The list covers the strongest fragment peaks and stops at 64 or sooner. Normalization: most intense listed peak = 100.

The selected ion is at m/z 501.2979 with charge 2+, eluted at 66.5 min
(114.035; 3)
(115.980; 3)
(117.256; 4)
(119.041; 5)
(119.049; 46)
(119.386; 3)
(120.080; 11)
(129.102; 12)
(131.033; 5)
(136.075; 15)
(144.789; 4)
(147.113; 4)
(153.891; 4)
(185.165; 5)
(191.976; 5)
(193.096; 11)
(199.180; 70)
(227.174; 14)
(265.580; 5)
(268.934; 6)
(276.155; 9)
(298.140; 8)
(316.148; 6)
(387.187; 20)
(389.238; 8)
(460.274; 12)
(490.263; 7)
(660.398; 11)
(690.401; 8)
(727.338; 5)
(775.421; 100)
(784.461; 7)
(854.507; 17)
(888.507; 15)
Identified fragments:
147.11,y1
276.16,y2
389.24,y3
460.27,y4
660.40,y6
775.42,y7
888.51,y8
227.17,b2
129.10,y1-H2O
199.18,a2
387.19,internal-DSIA
Proposed peptide: LIDSIAIEK (99%)
PTMs: none | Formula: C45H80N10O15 | Theoretical neutral mass: 1000.5805 Da | Intensity explained: 59% | Cleavages seen: 7 of 8 | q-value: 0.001 | Precursor neutral mass: 1000.581 Da | Order taken from the database: S4-I5

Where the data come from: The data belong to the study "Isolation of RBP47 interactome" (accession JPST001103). Species: Arabidopsis thaliana. Leaf extracts immunoprecipitated with anti-GFP magnetic beads (µMACS), on-bead trypsin digestion, stage-tip desalting; nanoLC C18 (Waters BEH, 25 cm) on Orbitrap Eclipse, DDA HCD, label-free iBAQ quantification in MaxQuant. Experimental condition: material: leaf; extract: anti-GFP immunoprecipitate, on-bead tryptic digest. The proteins underwent trypsin digestion.